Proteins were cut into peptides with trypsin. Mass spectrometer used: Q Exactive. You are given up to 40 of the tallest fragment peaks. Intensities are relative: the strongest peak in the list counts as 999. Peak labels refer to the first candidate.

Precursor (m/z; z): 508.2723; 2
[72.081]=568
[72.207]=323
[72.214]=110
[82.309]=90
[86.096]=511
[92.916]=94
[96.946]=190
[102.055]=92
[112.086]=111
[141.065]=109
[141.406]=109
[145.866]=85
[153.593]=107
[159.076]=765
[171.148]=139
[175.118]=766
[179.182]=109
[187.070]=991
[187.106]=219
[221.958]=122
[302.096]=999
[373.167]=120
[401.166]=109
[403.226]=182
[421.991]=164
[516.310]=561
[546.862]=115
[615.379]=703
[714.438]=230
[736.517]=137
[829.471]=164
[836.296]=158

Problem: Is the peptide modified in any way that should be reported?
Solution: No modifications to list.

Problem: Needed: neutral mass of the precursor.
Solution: From (m/z − 1.00728) × 2 we get 1014.530 Da.

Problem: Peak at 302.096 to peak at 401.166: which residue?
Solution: The gap comes to 99.070. The residue that fits is valine (V), residue mass 99.068.

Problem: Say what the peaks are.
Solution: 175.118 y(1)+, 403.226 y(3)+, 516.310 y(4)+, 615.379 y(5)+, 714.438 y(6)+, 829.471 y(7)+, 187.070 b(2)+, 302.096 b(3)+, 401.166 b(4)+, 159.076 a(2)+, 373.167 a(4)+, 72.081 imm. V, 86.096 imm. L/I, 112.086 imm. R-NH3

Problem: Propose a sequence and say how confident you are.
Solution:
  DADVVLIDR (secure)

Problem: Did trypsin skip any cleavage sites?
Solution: There are none.

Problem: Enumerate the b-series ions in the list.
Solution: b2, b3 and b4.

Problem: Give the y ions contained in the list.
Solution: y1, y3, y4, y5, y6 and y7.